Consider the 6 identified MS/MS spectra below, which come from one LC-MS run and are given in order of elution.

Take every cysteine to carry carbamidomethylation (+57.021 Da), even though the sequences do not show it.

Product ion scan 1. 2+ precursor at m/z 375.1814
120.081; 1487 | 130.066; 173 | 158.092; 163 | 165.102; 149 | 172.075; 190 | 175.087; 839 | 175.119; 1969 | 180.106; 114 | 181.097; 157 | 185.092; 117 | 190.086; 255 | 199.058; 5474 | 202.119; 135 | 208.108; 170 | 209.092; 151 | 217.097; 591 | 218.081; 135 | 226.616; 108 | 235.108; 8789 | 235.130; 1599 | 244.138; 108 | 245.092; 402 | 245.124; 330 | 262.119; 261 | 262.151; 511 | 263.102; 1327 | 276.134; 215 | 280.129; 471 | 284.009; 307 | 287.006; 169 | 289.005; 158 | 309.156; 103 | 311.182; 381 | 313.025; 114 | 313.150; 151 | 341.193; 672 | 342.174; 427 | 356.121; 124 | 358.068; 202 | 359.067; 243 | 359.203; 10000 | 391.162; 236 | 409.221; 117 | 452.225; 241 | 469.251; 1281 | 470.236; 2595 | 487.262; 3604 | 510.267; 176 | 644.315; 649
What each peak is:
* 359.203 = y3
* 235.108 = a2
* 487.262 = y4
* 470.236 = y4-NH3
* 175.119 = y1
* 235.130 = y4-H2O^2
* 120.081 = imm. F
* 263.102 = b2
* 469.251 = y4-H2O
* 341.193 = y3-H2O
* 262.151 = y2
* 342.174 = y3-NH3
* 245.092 = b2-H2O
* 245.124 = y2-NH3
* 391.162 = b3
* 276.134 = int FQ
* 158.092 = y1-NH3
* 313.150 = int QPS
* 185.092 = int PS
* 244.138 = y2-H2O
* 309.156 = y5-NH3^2
Candidate sequences:
1. DFQPSR | probable, 95%
Organism: Homo sapiens | Observed mass: 748.348 Da

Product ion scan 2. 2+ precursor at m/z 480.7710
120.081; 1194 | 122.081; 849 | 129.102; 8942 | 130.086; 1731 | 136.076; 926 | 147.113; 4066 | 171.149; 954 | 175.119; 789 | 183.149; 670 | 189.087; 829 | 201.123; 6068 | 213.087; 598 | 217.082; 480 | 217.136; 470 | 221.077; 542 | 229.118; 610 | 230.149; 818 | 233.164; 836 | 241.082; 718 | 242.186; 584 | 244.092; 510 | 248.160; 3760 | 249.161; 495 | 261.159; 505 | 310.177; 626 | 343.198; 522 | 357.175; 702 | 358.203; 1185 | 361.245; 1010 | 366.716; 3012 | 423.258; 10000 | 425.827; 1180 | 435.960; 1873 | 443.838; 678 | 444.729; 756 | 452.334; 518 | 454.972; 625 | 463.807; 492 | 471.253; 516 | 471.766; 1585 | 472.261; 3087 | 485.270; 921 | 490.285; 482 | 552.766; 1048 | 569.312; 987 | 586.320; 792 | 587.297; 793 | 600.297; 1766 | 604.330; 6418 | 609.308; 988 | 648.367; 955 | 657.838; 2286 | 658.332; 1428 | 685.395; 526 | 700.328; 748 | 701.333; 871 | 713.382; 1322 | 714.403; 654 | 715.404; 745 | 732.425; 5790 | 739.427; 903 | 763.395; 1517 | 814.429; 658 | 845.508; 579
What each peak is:
* 423.258 = y7^2
* 129.102 = y1-H2O
* 604.330 = y5
* 201.123 = a2
* 732.425 = y6
* 147.113 = y1
* 248.160 = y2
* 472.261 = p-NH3^2
* 366.716 = y6^2
* 600.297 = b5
* 130.086 = y1-NH3
* 471.766 = p-H2O^2
* 713.382 = b6
* 358.203 = y6-NH3^2
* 361.245 = y3
* 485.270 = int LKNE
* 230.149 = y2-H2O
* 587.297 = y5-NH3
* 586.320 = y5-H2O
* 715.404 = y6-NH3
* 357.175 = int NEI
* 814.429 = b7
* 229.118 = b2
* 242.186 = int LK
* 845.508 = y7
* 471.253 = b4
* 244.092 = int NE
* 490.285 = y4
Candidate sequences:
1. N[+0.9840]LKNEITK | secure, 99%
Organism: Homo sapiens | Observed mass: 959.527 Da

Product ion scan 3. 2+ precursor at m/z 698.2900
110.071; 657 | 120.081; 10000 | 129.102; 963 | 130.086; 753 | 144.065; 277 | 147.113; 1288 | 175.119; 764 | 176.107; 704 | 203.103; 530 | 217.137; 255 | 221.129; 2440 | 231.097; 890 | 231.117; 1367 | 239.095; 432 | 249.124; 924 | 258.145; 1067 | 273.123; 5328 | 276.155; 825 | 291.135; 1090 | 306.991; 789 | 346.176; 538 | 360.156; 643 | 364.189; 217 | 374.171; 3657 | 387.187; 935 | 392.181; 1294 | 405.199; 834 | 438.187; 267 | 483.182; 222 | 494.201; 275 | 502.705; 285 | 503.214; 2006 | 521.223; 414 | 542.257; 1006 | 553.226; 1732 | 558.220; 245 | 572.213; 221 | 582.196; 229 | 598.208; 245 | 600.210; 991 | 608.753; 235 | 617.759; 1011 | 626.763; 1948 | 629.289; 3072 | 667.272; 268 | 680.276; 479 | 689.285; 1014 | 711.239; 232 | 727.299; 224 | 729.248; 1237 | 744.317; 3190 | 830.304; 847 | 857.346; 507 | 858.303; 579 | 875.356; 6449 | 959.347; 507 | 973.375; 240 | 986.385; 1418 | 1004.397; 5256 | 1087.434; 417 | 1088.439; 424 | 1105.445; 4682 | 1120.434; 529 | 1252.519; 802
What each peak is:
* 120.081 = imm. F
* 875.356 = y7
* 273.123 = b2-H2O
* 1004.397 = y8
* 1105.445 = y9
* 374.171 = b3-H2O
* 744.317 = y6
* 629.289 = y5
* 221.129 = int FT-CO
* 503.214 = b4-H2O
* 626.763 = y10^2
* 553.226 = y9^2
* 986.385 = y8-H2O
* 392.181 = b3
* 147.113 = y1
* 291.135 = b2
* 258.145 = y2-H2O
* 689.285 = p-H2O^2
* 617.759 = y10-H2O^2
* 542.257 = y4
* 129.102 = y1-H2O
* 387.187 = y3-H2O
* 249.124 = int FT
* 231.097 = int TE
* 405.199 = y3
* 276.155 = y2
* 1252.519 = y10
* 130.086 = y1-NH3
* 110.071 = imm. H
* 203.103 = int TE-CO
* 1120.434 = b9
* 857.346 = y7-H2O
* 1088.439 = y9-H2O 13C
* 1087.434 = y9-H2O
* 521.223 = b4
* 502.705 = y8^2
* 144.065 = b1
* 973.375 = b8-H2O
* 483.182 = int SHEE
* 364.189 = a3
Candidate sequences:
1. [+42.0106]-TFTEMDSHEEK | secure, 99%
Organism: Homo sapiens | Observed mass: 1394.565 Da

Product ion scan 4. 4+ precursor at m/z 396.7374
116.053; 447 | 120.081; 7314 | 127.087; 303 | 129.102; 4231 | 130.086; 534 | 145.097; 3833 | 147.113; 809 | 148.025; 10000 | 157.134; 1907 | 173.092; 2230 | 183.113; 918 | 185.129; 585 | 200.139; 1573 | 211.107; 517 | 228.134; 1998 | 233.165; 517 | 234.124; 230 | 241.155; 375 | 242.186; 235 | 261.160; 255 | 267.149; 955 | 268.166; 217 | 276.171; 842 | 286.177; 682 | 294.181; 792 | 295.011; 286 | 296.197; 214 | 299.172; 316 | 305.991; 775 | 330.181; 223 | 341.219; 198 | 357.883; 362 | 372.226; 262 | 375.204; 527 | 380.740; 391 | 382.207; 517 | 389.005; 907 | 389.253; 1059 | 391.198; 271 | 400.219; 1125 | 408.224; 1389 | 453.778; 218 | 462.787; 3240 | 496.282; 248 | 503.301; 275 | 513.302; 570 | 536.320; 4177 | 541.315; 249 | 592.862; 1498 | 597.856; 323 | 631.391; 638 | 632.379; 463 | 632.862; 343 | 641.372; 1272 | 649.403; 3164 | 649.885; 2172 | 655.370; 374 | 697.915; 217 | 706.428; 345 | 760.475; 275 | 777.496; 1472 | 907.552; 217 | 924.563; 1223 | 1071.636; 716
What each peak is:
* 120.081 = imm. F
* 129.102 = y1-H2O
* 536.320 = y4
* 145.097 = a2
* 462.787 = y7^2
* 649.403 = y5
* 173.092 = b2
* 649.885 = y10^2
* 228.134 = int LN
* 157.134 = int AL-CO
* 200.139 = int LN-CO
* 592.862 = y9^2
* 777.496 = y6
* 408.224 = y3
* 641.372 = y10-NH3^2
* 924.563 = y7
* 400.219 = b4
* 389.253 = y6^2
* 276.171 = y2-H2O
* 147.113 = y1
* 294.181 = y2
* 1071.636 = y8
* 286.177 = b3
* 185.129 = int AL
* 513.302 = b5
* 130.086 = y1-NH3
* 375.204 = int NLF
* 233.165 = int LF-CO
* 382.207 = b4-H2O
* 632.379 = y5-NH3
* 380.740 = y6-NH3^2
* 357.883 = y8^3
* 706.428 = y11^2
* 299.172 = int ALN
* 503.301 = int LKNF
* 760.475 = y6-NH3
* 391.198 = y3-NH3
* 372.226 = a4
* 261.160 = int LF
* 496.282 = b5-NH3
* 242.186 = int KL
* 268.166 = b3-H2O
* 697.915 = y11-NH3^2
* 341.219 = int LNL
Candidate sequences:
1. TALNLFFKLKNFK | secure, 99%
Organism: Homo sapiens | Observed mass: 1582.920 Da

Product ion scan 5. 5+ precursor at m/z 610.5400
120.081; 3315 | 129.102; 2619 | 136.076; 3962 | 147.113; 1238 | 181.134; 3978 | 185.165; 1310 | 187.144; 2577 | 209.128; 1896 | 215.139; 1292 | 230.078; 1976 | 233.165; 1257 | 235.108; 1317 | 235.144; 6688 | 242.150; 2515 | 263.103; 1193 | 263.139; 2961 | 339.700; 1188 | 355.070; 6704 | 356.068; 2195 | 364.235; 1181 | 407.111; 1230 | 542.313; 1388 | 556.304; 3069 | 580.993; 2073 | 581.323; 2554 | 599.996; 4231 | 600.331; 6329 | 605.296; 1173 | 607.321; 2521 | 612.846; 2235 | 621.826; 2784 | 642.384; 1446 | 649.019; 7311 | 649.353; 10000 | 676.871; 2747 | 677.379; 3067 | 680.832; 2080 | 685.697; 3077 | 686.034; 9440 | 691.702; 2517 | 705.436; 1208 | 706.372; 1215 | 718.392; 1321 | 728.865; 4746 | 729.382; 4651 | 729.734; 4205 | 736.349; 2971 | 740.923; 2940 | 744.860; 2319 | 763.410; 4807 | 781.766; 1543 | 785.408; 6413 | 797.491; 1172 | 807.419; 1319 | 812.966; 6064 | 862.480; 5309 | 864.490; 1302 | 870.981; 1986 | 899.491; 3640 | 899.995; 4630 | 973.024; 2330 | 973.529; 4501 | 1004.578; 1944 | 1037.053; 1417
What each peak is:
* 649.353 = y16^3 13C
* 649.019 = y16^3
* 600.331 = y15^3 13C
* 862.480 = b8
* 763.410 = b7
* 899.995 = y15^2 13C
* 973.529 = y16^2 13C
* 599.996 = y15^3
* 136.076 = imm. Y
* 899.491 = y15^2
* 120.081 = imm. F
* 556.304 = y9^2
* 677.379 = y11^2 13C
* 740.923 = y12^2
* 676.871 = y11^2
* 581.323 = y14^3 13C
* 607.321 = b5
* 691.702 = y17^3
* 973.024 = y16^2
* 612.846 = y10^2
* 580.993 = y14^3
* 870.981 = y14^2
* 1037.053 = y17^2
* 364.235 = b3
Candidate sequences:
1. LLHDQVGVIQFGPYKQLFLQTYARGR as its M+1 isotope | probable, 90%
Organism: Homo sapiens | Observed mass: 3047.664 Da (M+1 peak)

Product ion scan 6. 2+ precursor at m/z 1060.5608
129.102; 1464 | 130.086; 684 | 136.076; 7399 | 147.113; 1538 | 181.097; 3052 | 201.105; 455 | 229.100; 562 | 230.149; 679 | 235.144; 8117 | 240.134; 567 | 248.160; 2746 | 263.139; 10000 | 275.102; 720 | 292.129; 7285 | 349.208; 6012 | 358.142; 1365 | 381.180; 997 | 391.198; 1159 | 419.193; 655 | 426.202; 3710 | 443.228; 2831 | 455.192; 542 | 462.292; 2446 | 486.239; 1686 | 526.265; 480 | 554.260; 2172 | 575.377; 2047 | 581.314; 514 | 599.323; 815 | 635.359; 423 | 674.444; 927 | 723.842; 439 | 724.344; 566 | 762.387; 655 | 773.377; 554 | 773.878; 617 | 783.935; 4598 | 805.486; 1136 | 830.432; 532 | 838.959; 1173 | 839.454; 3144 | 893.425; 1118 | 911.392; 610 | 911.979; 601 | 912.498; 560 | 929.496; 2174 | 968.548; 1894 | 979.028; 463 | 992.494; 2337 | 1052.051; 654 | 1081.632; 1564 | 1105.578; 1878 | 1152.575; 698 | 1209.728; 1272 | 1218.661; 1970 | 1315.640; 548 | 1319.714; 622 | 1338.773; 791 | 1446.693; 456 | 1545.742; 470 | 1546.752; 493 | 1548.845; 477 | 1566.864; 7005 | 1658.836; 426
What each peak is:
* 263.139 = b2
* 235.144 = a2
* 136.076 = imm. Y
* 292.129 = int YQ
* 1566.864 = y13
* 349.208 = y3
* 783.935 = y13^2
* 426.202 = b3
* 839.454 = y14-NH3^2
* 248.160 = y2
* 462.292 = y4
* 929.496 = y15^2
* 554.260 = b4
* 575.377 = y5
* 968.548 = y8
* 486.239 = int PMEK
* 1081.632 = y9
* 147.113 = y1
* 129.102 = y1-H2O
* 358.142 = int PME
* 1209.728 = y10
* 838.959 = y14-H2O^2
* 391.198 = int VYQ
* 805.486 = y7
* 674.444 = y6
* 599.323 = int PMEKL
* 1338.773 = y11
* 1152.575 = b9
* 130.086 = y1-NH3
* 230.149 = y2-H2O
* 762.387 = int PMEKLY
* 1052.051 = p-NH3^2
* 773.878 = b12^2 13C
* 911.392 = b7
* 724.344 = b11^2 13C
* 229.100 = int PM
* 773.377 = b12^2
* 1315.640 = b10
* 1546.752 = b12 13C
* 526.265 = a4
* 1548.845 = y13-H2O
* 1545.742 = b12
* 979.028 = y16^2
* 201.105 = int PM-CO
* 723.842 = b11^2
* 1658.836 = b13
Candidate sequences:
1. YVYQPMEKLYMVLITTK | secure, 99%
Organism: Homo sapiens | Observed mass: 2119.107 Da

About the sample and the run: Organism of origin: Homo sapiens. Digestion enzyme: trypsin. Peptide fragmentation: HCD.